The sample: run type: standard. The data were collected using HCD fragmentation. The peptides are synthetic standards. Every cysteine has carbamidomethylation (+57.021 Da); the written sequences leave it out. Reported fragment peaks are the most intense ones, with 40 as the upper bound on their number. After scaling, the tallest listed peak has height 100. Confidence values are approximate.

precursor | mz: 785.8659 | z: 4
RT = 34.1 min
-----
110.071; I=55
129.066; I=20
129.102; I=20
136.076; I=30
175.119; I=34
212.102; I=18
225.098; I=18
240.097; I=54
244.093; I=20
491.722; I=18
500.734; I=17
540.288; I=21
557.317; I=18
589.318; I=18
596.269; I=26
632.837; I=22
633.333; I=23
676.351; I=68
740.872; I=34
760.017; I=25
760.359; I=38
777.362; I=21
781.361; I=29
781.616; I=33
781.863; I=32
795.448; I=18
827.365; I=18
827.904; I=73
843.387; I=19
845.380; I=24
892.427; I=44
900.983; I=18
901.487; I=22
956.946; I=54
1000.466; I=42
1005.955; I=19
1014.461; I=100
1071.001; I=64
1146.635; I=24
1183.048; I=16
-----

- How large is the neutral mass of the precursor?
  First m/z − 1.00728, then × 4: 3139.434 Da.

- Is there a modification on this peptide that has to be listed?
  No.

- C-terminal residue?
  Arginine, R.

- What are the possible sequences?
  QQENIYSHLDEESSESSTYTAALPRER
Confidence in the match: 0.99

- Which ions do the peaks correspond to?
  [(110.071, "Imm-H"), (136.076, "Imm-Y"), (175.119, "y1"), (225.098, "int SH"), (240.097, "b2-17"), (244.093, "int EN"), (491.722, "b8-18(2+)"), (540.288, "y4-17"), (557.317, "y4"), (589.318, "y10(2+)"), (596.269, "b5-17"), (632.837, "y11(2+)"), (633.333, "y11(2+) M+1"), (676.351, "y12(2+)"), (740.872, "y13(2+)"), (760.017, "y20(3+)"), (781.361, "precursor-18(4+)"), (781.616, "precursor-17(4+)"), (781.863, "precursor-17(4+) M+1"), (795.448, "y7-17"), (827.904, "y15(2+)"), (843.387, "y22(3+)"), (845.380, "b7-18"), (892.427, "y16(2+)"), (956.946, "y17(2+)"), (1005.955, "y18-17(2+)"), (1014.461, "y18(2+)"), (1071.001, "y19(2+)"), (1183.048, "y21(2+)")]